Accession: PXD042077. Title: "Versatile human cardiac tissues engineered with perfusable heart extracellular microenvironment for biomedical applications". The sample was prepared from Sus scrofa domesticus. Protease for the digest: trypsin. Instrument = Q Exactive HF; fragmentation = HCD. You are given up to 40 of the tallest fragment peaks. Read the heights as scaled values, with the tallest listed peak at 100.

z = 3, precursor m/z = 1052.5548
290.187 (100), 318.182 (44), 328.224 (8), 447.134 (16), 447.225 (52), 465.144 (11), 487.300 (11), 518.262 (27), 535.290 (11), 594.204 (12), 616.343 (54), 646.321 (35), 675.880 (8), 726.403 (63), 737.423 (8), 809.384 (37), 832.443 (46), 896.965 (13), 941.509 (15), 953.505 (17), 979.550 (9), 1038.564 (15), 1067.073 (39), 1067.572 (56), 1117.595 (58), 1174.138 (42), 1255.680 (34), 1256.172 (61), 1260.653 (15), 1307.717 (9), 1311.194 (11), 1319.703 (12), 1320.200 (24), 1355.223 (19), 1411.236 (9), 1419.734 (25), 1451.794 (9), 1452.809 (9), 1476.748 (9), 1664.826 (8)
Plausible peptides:
* [Carbamidomethyl]-FLEAQYLTGGLIEPDTPGRVPLDEALQR: 0.75
* something else: 0.25
Annotation:
  290.187 a2
  318.182 b2
  447.225 b3
  487.300 y4
  518.262 b4
  616.343 y5
  646.321 b5
  675.880 y12²⁺
  726.403 y13²⁺
  809.384 b6
  832.443 y15²⁺
  896.965 y16²⁺
  941.509 y8
  953.505 y17²⁺
  1038.564 y19²⁺
  1067.073 y20²⁺
  1067.572 y20²⁺ M+1
  1117.595 y21²⁺
  1174.138 y22²⁺
  1255.680 y23²⁺
  1256.172 y23²⁺ M+1
  1311.194 y24-NH3²⁺
  1319.703 y24²⁺
  1320.200 y24²⁺ M+1
  1355.223 y25²⁺
  1411.236 y26-NH3²⁺
  1419.734 y26²⁺
  1451.794 y13
  1452.809 y13 M+1